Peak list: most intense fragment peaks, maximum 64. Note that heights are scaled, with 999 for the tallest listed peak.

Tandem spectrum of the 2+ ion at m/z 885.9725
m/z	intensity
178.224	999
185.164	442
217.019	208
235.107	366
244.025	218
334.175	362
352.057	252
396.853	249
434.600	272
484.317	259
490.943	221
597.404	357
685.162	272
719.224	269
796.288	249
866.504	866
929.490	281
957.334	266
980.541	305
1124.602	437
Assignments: 484.317 = y4, 597.404 = y5 +L, 866.504 = y8 +PGD, 980.541 = y9 +N, 1124.602 = y11 +GS, 235.107 = b2 +SF, 334.175 = b3 +V
Possible peptides:
1) SFVAELGSNPGDLPIVR - 90%
Modifications: none
Formula: C79H127N21O25
Mass error: -0.4 ppm
Explained intensity: 41%
Bond coverage: 7 of 16
Source protein: Sensory box/response regulator (MSMEI_2145, I7FAM6)
Organism: Mycolicibacterium smegmatis
Measured neutral mass: 1769.930 Da
Order not shown by the fragments: S1-F2, A4-L6, G7-S8, P10-D12, P14-R17

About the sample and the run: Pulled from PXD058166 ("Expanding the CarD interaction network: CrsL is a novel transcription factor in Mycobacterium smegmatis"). Sampled organism(s): Mycolicibacterium smegmatis. Conditions of this sample: material: cells; genotype: CarD-FLAG; treatment: anhydrotetracycline induction; dose: 1 ng/mL anhydrotetracycline; time: stationary phase (24 h); medium: Middlebrook 7H9 with 0.2% glycerol and 0.05% Tween 80; extract: anti-FLAG immunoprecipitation eluate. The protease used was trypsin. Fragmentation by HCD; spectra measured on Orbitrap Fusion Lumos.